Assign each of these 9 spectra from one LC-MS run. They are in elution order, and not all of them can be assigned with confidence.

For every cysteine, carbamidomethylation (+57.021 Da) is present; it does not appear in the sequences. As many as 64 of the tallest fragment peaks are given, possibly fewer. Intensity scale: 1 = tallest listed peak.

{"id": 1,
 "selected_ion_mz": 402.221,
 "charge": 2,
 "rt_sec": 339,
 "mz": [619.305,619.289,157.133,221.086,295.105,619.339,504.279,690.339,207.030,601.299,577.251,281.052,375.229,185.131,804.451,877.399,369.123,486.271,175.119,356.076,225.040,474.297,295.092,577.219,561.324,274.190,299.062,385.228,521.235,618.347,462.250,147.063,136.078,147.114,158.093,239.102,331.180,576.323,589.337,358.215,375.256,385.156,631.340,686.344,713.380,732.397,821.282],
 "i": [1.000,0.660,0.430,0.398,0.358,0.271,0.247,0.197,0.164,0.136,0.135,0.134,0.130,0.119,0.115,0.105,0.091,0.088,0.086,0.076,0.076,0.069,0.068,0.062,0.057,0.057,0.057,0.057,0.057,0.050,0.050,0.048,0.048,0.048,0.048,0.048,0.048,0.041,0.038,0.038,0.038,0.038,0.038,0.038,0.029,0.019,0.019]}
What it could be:
* AIDETVR, 0.98
Neutral mass: 802.427 Da | Residues the ladder does not order: none
Explained peaks:
619.305 → y5
157.133 → a2
504.279 → y4
601.299 → y5-H2O
375.229 → y3
185.131 → b2
486.271 → y4-H2O
175.119 → y1
274.190 → y2
158.093 → y1-NH3
358.215 → y3-NH3
732.397 → y6

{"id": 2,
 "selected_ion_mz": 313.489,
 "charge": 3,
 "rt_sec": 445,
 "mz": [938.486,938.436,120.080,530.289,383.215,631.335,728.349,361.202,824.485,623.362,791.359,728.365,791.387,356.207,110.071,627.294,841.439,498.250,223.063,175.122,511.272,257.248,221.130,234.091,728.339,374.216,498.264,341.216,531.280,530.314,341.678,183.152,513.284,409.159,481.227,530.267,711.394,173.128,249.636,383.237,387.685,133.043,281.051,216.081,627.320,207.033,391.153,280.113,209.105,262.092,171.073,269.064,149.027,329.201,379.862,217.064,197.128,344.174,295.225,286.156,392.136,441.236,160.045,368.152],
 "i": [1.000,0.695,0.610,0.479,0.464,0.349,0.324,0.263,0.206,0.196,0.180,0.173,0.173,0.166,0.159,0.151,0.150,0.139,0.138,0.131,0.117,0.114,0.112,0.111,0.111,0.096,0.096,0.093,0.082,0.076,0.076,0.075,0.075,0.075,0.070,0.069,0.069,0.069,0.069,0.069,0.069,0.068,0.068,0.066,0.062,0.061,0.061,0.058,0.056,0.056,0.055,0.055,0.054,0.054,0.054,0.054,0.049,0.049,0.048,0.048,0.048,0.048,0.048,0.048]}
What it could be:
* FCTFAHR, 0.65
* another sequence or form, 0.35
Neutral mass: 937.445 Da
Explained peaks:
938.436 → precursor
120.080 → immonium F
530.289 → y4
383.215 → y3
631.335 → y5
791.359 → y6
110.071 → immonium H
175.122 → y1
409.159 → b3
133.043 → immonium C(cam)
391.153 → b3-H2O
280.113 → a2

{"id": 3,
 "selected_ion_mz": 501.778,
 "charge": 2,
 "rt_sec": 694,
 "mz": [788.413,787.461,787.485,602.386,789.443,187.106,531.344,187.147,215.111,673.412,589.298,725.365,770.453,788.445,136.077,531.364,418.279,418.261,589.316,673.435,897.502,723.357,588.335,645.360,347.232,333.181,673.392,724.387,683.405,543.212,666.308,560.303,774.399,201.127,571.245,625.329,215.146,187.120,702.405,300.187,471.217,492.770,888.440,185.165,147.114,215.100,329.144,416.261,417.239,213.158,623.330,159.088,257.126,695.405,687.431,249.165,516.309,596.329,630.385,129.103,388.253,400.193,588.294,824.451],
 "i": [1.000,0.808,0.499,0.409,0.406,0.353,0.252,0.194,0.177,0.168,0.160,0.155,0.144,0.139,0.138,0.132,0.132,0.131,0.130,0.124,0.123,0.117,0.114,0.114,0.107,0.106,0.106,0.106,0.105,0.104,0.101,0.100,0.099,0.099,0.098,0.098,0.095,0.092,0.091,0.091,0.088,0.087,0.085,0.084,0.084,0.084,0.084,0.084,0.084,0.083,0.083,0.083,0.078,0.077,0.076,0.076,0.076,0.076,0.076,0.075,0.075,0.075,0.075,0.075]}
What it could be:
* TIDLNIGEK, 0.80
* another sequence or form, 0.20
Neutral mass: 1001.541 Da
Explained peaks:
788.413 → y7
187.147 → a2
333.181 → y3
673.392 → y6
560.303 → y5
492.770 → precursor-H2O^2
147.114 → y1
129.103 → y1-H2O

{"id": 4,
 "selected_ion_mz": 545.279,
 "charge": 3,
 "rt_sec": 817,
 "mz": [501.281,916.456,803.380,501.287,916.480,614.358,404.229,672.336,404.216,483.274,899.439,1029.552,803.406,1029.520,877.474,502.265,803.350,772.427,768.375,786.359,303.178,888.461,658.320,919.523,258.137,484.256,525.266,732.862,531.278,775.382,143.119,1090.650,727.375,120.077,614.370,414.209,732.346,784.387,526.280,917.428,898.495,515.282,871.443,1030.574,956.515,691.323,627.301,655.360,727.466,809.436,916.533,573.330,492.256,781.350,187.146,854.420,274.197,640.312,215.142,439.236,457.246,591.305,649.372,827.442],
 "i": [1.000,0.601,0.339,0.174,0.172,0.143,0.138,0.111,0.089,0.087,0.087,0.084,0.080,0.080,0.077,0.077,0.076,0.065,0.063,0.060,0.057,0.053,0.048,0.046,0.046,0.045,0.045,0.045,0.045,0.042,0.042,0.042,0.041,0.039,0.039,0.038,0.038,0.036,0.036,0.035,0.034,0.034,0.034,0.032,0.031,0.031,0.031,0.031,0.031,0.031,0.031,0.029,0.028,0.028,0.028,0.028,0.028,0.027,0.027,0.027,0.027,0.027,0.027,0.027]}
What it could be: no peptide assigned
Neutral mass: 1632.815 Da

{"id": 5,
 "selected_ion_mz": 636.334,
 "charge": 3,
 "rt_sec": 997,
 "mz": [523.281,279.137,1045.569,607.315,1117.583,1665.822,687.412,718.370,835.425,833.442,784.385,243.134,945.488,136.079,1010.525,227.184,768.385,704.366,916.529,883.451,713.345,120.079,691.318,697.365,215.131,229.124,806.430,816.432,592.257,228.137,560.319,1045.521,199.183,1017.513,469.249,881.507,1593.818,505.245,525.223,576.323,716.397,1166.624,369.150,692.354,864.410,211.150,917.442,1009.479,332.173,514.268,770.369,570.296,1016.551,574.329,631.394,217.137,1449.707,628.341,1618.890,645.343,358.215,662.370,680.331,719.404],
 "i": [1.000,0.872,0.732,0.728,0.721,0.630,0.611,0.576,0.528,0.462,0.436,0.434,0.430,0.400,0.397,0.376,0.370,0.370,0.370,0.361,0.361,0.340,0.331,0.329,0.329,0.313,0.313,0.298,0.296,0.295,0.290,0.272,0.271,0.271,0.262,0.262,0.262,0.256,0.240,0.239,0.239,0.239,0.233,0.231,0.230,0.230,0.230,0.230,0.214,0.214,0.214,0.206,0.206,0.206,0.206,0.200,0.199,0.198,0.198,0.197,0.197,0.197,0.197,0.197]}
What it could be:
* VQFGCVVTAEELNEAIK, 0.90
Species: Strongyloides stercoralis | Neutral mass: 1905.980 Da | Residues the ladder does not order: V1-Q2, F3-C5, N13-K17
Explained peaks:
1117.583 → y10
687.412 → y6
945.488 → y8
120.079 → immonium F
691.318 → b6
816.432 → y7
592.257 → b5
228.137 → b2
1016.551 → y9
574.329 → y5

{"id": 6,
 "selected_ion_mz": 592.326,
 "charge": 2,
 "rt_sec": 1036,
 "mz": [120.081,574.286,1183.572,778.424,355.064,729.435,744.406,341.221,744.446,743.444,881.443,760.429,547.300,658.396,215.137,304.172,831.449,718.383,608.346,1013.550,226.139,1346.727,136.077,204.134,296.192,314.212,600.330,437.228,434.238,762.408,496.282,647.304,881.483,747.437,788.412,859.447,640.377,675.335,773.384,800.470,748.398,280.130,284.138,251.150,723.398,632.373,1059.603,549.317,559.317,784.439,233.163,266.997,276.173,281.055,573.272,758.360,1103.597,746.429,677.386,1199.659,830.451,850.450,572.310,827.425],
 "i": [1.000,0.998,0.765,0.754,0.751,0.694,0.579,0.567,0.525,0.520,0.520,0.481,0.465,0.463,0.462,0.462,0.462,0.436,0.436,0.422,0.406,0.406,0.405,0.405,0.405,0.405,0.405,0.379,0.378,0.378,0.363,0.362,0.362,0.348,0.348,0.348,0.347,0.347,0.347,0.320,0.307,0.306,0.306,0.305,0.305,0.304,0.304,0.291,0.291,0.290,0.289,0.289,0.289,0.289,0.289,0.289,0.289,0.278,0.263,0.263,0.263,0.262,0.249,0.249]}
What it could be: none found
Neutral mass: 1182.637 Da

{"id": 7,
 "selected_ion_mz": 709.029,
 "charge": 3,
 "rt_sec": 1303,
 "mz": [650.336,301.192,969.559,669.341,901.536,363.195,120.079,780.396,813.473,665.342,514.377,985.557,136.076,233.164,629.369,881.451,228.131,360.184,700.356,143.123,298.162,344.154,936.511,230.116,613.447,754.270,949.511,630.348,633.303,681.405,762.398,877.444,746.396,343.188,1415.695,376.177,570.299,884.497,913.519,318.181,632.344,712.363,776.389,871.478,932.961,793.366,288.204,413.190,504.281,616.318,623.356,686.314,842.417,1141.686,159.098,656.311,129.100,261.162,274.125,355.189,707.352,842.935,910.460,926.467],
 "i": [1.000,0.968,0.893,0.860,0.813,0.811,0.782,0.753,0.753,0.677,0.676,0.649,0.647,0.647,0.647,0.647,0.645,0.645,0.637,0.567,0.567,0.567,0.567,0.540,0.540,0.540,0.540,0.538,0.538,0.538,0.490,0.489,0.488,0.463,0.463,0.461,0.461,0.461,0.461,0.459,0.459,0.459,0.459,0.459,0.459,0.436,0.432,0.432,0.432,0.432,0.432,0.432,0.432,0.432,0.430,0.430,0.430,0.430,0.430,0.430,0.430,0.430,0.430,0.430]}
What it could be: unidentified
Neutral mass: 2124.065 Da

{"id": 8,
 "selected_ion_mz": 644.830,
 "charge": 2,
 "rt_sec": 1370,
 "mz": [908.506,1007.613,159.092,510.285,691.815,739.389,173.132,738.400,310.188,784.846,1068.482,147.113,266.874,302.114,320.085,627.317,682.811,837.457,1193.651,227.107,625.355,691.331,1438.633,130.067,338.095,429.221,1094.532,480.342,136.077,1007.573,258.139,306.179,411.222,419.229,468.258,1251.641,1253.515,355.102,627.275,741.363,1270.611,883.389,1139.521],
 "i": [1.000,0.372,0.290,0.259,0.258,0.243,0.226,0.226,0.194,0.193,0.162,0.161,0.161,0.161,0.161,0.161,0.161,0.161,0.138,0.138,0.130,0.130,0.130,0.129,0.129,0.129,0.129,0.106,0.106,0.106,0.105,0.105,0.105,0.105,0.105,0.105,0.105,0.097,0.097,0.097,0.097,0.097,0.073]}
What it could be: unassigned
Neutral mass: 1287.645 Da

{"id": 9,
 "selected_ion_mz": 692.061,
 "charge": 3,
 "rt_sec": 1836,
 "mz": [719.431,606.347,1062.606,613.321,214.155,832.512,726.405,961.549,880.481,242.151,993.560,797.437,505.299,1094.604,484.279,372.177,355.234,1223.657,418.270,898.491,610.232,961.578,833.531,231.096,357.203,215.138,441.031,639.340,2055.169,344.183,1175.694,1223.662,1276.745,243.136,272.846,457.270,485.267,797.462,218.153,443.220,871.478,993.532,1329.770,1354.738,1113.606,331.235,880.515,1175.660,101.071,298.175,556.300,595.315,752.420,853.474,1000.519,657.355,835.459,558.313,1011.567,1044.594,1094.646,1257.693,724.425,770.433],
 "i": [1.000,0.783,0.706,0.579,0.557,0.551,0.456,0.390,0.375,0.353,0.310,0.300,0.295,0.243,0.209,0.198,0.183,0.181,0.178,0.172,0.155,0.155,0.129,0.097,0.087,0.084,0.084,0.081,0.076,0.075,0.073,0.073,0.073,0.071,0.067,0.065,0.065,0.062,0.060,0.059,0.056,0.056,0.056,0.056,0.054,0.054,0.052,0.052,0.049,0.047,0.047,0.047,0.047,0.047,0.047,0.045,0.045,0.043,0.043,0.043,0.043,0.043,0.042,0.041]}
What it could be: unassigned
Neutral mass: 2073.161 Da

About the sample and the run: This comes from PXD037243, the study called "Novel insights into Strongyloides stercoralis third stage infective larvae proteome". The analysed material came from Strongyloides stercoralis. The study characterises the proteome of Strongyloides stercoralis infective third-stage larvae (iL3) cultured from the stool of an infected person. Identified proteins were annotated by GO and InterPro terms and screened for low homology and predicted B-cell epitopes to propose serodiagnostic candidates. There is no comparison between conditions. Recorded for this sample: material: infective third-stage larvae (iL3); time: 3 days agar plate culture; extract: RapiGest SF in TEAB lysate, tryptic digest. The proteins had been digested by trypsin. The experiment used TripleTOF 5600 as its mass spectrometer.